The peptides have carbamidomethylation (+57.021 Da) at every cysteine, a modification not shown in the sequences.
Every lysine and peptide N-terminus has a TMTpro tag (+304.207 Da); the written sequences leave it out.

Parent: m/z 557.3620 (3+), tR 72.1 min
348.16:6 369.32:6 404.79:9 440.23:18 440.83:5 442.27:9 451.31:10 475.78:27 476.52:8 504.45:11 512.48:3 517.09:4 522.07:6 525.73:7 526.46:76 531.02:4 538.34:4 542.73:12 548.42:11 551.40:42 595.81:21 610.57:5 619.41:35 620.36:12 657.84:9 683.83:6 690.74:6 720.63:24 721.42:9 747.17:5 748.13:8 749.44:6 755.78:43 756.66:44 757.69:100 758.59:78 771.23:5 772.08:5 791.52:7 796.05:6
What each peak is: 451.31 (y(1)), 619.41 (y(3)), 720.63 (y(4)), 369.32 (b(1)^2+), 404.79 (b(2)^2+), 440.23 (b(3)^2+), 475.78 (b(4)^2+), 526.46 (b(5)^2+), 610.57 (b(7)^2+), 504.45 (y(2)-18), 551.40 (precursor-18^3+), 620.36 (y(3) M+1)
Interpretation: KAAATPAK - 99%
Intensity explained: 39%; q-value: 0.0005; Taxon: Homo sapiens; Order not fixed by the main ion series: P6-A7

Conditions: The analysed material came from Homo sapiens. Experimental condition: strain: HEK293A; material: cells; extract: streptavidin pulldown of biotinylated proteins; multiplexed conditions: Galphaq(Q209L)-TurboID, Galphaq(wild type)-TurboID, TurboID-CaaX control. Digestion enzyme: trypsin. The spectra come from Orbitrap Fusion, and fragmentation was by CID. Low-resolution MS/MS; allow 0.5 m/z on fragment masses.